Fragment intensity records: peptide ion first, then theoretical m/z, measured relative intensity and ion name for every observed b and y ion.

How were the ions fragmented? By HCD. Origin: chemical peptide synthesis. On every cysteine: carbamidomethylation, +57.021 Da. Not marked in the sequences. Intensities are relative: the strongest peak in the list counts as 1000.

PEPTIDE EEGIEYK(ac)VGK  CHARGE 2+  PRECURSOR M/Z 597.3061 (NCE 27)
147.113=40 <y1>
204.134=300 <y2>
259.092=170 <b2>
303.203=210 <y3>
316.114=110 <b3>
429.198=30 <b4>
439.753=30 <y7 2+>
468.263=30 <y8 2+>
473.308=230 <y4>
532.785=10 <y9 2+>
558.241=10 <b5>
636.372=520 <y5>
765.414=1000 <y6>
878.498=60 <y7>
935.520=410 <y8>
1064.562=10 <y9>

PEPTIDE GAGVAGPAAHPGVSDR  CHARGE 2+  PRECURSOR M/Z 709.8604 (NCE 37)
129.066=40 <b2>
175.119=190 <y1>
186.087=240 <b3>
285.156=110 <b4>
290.146=20 <y2>
356.193=30 <b5>
395.204=20 <b10 2+>
413.214=20 <b6>
419.712=20 <y8 2+>
476.246=30 <y4>
503.757=160 <y10 2+>
532.268=160 <y11 2+>
533.268=90 <y5>
567.786=110 <y12 2+>
617.320=20 <y13 2+>
630.321=1000 <y6>
645.831=10 <y14 2+>
652.341=20 <b9>
767.379=240 <y7>
789.400=70 <b10>
838.417=160 <y8>
909.454=80 <y9>
1006.506=360 <y10>
1063.528=470 <y11>
1134.565=430 <y12>
1244.602=10 <b15>

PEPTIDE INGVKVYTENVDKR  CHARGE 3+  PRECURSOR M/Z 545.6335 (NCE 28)
152.111=30 <y2 2+>
175.119=100 <y1>
259.158=30 <y4 2+>
303.214=350 <y2>
316.180=90 <y5 2+>
380.701=30 <y6 2+>
418.241=150 <y3>
431.225=100 <y7 2+>
438.253=30 <b8 2+>
512.319=80 <b5>
512.757=130 <y8 2+>
517.309=70 <y4>
562.291=140 <y9 2+>
611.388=160 <b6>
626.338=40 <y10 2+>
631.352=310 <y5>
666.843=70 <b12 2+>
704.383=80 <y12 2+>
760.395=180 <y6>
761.405=1000 <y13 2+>
774.451=90 <b7>
861.442=260 <y7>
875.499=30 <b8>
1004.541=60 <b9>
1024.506=180 <y8>
1123.574=110 <y9>

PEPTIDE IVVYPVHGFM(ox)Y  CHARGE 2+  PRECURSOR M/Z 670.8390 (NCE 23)
182.081=310 <y1>
213.160=940 <b2>
312.228=370 <b3>
329.117=50 <y2>
433.697=90 <y7 2+>
475.292=80 <b4>
564.763=250 <y9 2+>
580.302=200 <b10 2+>
614.297=110 <y10 2+>
769.334=30 <y6>
866.387=710 <y7>
1012.561=50 <b9>
1029.450=610 <y8>
1128.518=1000 <y9>
1159.597=100 <b10>
1227.587=90 <y10>

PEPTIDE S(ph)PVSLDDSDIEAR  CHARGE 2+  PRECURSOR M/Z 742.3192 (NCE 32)
175.119=60 <y1>
246.156=90 <y2>
265.058=30 <b2>
364.127=200 <b3>
375.199=40 <y3>
488.283=100 <y4>
658.820=60 <y12 2+>
690.342=130 <y6>
805.369=160 <y7>
920.396=300 <y8>
1033.480=240 <y9>
1120.512=1000 <y10>
1219.580=70 <y11>

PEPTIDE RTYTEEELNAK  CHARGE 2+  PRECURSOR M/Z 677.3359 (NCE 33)
147.113=270 <y1>
218.150=330 <y2>
258.156=20 <b2>
332.193=160 <y3>
390.680=20 <b6 2+>
421.219=50 <b3>
445.277=100 <y4>
455.201=70 <b7 2+>
522.267=70 <b4>
574.320=30 <y5>
604.283=80 <b10 2+>
651.310=170 <b5>
780.352=350 <b6>
909.395=1000 <b7>
1022.479=470 <b8>
1136.522=380 <b9>
1197.563=40 <y10>
1207.559=170 <b10>